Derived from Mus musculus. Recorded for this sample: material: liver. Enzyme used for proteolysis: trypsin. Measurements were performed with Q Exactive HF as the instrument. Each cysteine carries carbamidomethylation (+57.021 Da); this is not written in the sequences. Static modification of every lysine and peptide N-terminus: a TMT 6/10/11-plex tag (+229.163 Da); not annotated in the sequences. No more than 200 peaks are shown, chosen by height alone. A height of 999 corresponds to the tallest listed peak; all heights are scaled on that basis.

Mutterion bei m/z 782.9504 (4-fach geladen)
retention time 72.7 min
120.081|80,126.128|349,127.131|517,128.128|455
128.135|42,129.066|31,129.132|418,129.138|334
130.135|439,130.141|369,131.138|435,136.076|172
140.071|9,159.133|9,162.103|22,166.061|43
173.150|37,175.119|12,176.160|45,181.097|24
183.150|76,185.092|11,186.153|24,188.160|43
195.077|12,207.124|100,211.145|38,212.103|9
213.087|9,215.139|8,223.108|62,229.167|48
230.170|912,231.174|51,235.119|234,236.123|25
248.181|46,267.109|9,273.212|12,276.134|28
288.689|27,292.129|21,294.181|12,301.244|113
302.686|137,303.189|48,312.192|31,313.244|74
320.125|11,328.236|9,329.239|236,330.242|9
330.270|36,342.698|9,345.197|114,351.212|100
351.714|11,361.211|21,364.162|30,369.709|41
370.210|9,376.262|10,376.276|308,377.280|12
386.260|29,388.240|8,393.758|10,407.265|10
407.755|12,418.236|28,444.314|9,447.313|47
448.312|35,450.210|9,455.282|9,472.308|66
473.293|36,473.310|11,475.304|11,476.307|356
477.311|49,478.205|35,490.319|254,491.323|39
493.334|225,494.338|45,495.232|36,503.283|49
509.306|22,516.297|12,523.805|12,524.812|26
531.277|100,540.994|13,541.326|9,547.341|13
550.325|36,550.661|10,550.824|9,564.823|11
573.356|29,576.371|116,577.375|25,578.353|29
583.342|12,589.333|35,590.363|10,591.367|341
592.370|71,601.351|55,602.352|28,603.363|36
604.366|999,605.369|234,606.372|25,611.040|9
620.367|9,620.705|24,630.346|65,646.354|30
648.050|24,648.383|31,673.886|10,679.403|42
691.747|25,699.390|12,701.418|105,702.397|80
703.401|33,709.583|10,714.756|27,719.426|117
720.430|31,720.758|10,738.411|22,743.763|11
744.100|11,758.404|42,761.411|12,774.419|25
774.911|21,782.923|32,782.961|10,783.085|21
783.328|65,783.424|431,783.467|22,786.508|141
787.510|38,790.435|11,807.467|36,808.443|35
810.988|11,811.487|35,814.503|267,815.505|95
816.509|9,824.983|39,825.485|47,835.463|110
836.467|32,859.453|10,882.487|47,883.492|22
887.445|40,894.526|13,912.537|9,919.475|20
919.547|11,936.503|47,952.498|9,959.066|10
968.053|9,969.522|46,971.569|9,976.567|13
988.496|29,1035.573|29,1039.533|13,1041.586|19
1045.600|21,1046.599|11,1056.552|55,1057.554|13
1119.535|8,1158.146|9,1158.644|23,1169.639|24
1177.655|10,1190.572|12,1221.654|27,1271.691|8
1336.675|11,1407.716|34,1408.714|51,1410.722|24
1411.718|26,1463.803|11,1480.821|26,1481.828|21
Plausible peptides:
  VFQPLPHENKPLTLSSYQTNK [0.99]
Modifications: only the fixed ones; Elemental formula: C135[13C]12H233N32[15N]3O39; Calculated monoisotopic mass: 3127.7639 Da; Mass error: +2.8 ppm; Share of listed intensity explained: 75%; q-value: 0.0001; Precursor neutral mass: 3127.772 Da
Annotation:
604.366: b3
230.170: whole tag
127.131: tag reporter
128.128: tag reporter
130.135: tag reporter
131.138: tag reporter
129.132: tag reporter
130.141: tag reporter
476.307: b2
126.128: tag reporter
591.367: y3
129.138: tag reporter
376.276: y1
814.503: b5
490.319: y2
329.239: b1
605.369: b3 M+1
235.119: PH internal
136.076: immonium Y
786.508: a5
719.426: y4
576.371: a3
301.244: a1
835.463: PHENK internal
701.418: b4
207.124: PH-CO internal
351.212: y4-H2O++
815.505: b5 M+1
702.397: y4-NH3
120.081: immonium F
183.150: PL-CO internal
592.370: y3 M+1
472.308: y2-H2O
1056.552: y7
601.351: ENK internal
231.174: whole tag M+1
477.311: b2 M+1
882.487: y5
825.485: b10++ M+1
969.522: y6
128.135: tag reporter
491.323: y2 M+1
824.983: b10++
211.145: PL internal
787.510: a5 M+1
473.293: y2-NH3
550.325: b10+++
589.333: b8++
478.205: PHEN internal
703.401: y4-NH3 M+1
836.467: PHENK internal M+1
312.192: PLT internal
720.430: y4 M+1
364.162: PHE internal
646.354: b9++
573.356: y3-H2O
276.134: FQ internal
602.352: ENK internal M+1
524.812: b7++
1480.821: y11
691.747: b14+++
577.375: a3 M+1
236.123: PH internal M+1
606.372: b3 M+2
1169.639: y8
1158.644: y16++ M+1
738.411: HENK internal
883.492: y5 M+1
1481.828: y11 M+1
292.129: YQ internal
894.526: b6-NH3
1057.554: y7 M+1
1039.533: y7-NH3
976.567: y13++
583.342: ENK-H2O internal
294.181: PLT-H2O internal
377.280: y1 M+1
516.297: b7-NH3++
1463.803: y11-NH3
351.714: y4-H2O++ M+1
473.310: y2-H2O M+1
919.547: y12++
1177.655: b8
550.661: b10+++ M+1
952.498: y6-NH3
968.053: y13-NH3++
330.242: b1 M+1
267.109: HE internal
1158.146: y16++
816.509: b5 M+2
971.569: b13-H2O++
620.367: b12+++
215.139: LT internal